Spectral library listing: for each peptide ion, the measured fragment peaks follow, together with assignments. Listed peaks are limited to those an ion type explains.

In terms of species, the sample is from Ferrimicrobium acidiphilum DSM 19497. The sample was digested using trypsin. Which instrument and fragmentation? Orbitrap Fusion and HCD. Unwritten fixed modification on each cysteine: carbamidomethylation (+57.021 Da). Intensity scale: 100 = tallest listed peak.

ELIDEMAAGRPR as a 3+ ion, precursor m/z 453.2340
(175.118) 2 <y1> / (201.123) 3 <internal ID-CO> / (215.139) 17 <a2> / (229.118) 4 <internal ID> / (243.134) 4 <b2> /
(314.188) 5 <y6++> / (379.708) 19 <y7++> / (435.220) 6 <y8-H2O++> / (444.229) 33 <y8++> / (492.737) 5 <y9-H2O++> /
(501.744) 100 <y9++> / (558.286) 51 <y10++> / (610.338) 4 <y6-NH3> / (614.828) 6 <y11++>
Assignment confidence: confident

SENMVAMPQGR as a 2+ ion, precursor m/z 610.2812
(189.087) 5 <a2> / (217.081) 11 <b2> / (218.095) 5 <internal NM-CO> / (246.091) 6 <internal NM> / (331.125) 27 <b3> /
(345.159) 6 <internal NMV> / (416.198) 3 <internal NMVA> / (434.171) 4 <a4> / (444.157) 2 <b4-H2O> / (457.252) 40 <y4> /
(462.165) 14 <b4> / (543.227) 3 <b5-H2O> / (544.210) 3 <b5-NH3> / (561.234) 5 <b5> / (588.293) 27 <y5> /
(614.260) 3 <b6-H2O> / (615.249) 3 <b6-NH3> / (632.274) 4 <b6> / (659.330) 100 <y6> / (758.399) 55 <y7> /
(763.317) 2 <b7> / (889.440) 16 <y8> / (1003.480) 13 <y9>
Assignment confidence: confident

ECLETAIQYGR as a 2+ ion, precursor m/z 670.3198
(232.140) 13 <y2> / (243.133) 13 <internal LE> / (272.070) 29 <b2-H2O> / (290.080) 33 <b2> / (385.154) 24 <b3-H2O> /
(395.204) 26 <y3> / (403.165) 14 <b3> / (514.197) 11 <b4-H2O> / (516.775) 4 <y9-H2O++> / (523.263) 48 <y4> /
(615.247) 9 <b5-H2O> / (636.347) 48 <y5> / (686.281) 10 <b6-H2O> / (704.291) 5 <b6> / (707.385) 55 <y6> /
(808.433) 100 <y7> / (919.466) 14 <y8-H2O> / (937.475) 87 <y8> / (1032.551) 5 <y9-H2O> / (1050.560) 70 <y9>
Assignment confidence: confident